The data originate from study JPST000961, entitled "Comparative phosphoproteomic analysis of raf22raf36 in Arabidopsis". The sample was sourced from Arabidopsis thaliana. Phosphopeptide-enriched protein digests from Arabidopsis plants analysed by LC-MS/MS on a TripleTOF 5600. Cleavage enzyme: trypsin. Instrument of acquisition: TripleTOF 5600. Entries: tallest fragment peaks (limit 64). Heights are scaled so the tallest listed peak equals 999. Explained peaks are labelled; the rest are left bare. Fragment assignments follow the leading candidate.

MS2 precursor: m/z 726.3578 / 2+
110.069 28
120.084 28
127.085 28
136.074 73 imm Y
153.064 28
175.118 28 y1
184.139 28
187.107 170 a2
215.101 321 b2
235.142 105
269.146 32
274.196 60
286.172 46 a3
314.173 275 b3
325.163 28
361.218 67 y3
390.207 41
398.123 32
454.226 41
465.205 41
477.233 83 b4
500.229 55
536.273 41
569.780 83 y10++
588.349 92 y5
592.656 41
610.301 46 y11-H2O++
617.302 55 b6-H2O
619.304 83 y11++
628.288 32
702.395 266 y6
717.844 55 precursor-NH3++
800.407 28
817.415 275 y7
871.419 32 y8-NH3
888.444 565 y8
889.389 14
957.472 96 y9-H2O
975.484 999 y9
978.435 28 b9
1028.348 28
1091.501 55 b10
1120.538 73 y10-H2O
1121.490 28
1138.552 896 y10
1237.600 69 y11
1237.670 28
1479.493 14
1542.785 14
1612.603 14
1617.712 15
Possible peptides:
  DVVYSADNNLSVR, probability 99%
Mods: none
Cleavages seen: 10 of 12
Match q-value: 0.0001
Measured neutral mass: 1450.701 Da
Stretches of unproven order: D1-V2, S11-V12